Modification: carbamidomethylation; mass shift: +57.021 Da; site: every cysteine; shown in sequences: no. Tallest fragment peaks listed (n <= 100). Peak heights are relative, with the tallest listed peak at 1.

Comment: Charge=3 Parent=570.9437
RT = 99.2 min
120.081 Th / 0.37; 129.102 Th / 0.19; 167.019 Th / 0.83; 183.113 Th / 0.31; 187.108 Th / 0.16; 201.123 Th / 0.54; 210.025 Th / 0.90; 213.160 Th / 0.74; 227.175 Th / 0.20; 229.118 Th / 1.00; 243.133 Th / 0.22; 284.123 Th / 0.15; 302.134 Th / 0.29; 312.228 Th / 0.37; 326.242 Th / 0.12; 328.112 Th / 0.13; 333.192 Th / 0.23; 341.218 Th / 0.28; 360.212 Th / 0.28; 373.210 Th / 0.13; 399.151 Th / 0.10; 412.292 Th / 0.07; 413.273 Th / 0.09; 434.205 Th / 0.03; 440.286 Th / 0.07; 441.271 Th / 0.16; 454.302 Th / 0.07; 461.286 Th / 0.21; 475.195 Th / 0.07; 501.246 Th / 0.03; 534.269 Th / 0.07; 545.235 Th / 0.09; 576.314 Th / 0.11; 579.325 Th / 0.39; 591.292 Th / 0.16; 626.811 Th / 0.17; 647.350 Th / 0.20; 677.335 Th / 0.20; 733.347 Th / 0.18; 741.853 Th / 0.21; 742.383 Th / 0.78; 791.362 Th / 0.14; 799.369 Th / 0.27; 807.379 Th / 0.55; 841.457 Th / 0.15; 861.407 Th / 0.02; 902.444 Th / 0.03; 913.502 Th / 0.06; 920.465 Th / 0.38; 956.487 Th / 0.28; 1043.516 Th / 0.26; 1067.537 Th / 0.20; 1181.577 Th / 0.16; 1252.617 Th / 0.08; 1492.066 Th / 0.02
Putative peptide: LDETANFLCADKWK
Posterior probability: 99%
Modified residues: only the fixed ones; Chemical formula: C76H115N19O24S; Theoretical neutral mass: 1709.8083 Da; Cleavages seen: 12 of 13; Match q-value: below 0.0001; Protein: Probable ATP-citrate synthase (acly-1, P53585); Residues: 222-235; Taxon: Caenorhabditis elegans; Precursor neutral mass: 1709.809 Da
Peak assignments:
120.08	immonium F
129.10	y1-H2O
201.12	a2
229.12	b2
284.12	internal ETA-H2O
302.13	internal ETA
333.19	y2
434.21	internal TANF
461.29	y3
475.20	internal CADK
501.25	internal ADKW
534.27	y8²⁺
576.31	y4
591.29	y9²⁺
626.81	y10²⁺
647.35	y5
677.34	y11²⁺
733.35	y12-NH3²⁺
741.85	y12²⁺
791.36	b7
799.37	y13²⁺
807.38	y6
920.47	y7
1067.54	y8
1181.58	y9
1252.62	y10

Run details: The sample was taken from Caenorhabditis elegans. The sample: material: whole worms; extract: tryptic digest of worm lysate. The sample was digested using trypsin. Instrument = Q Exactive.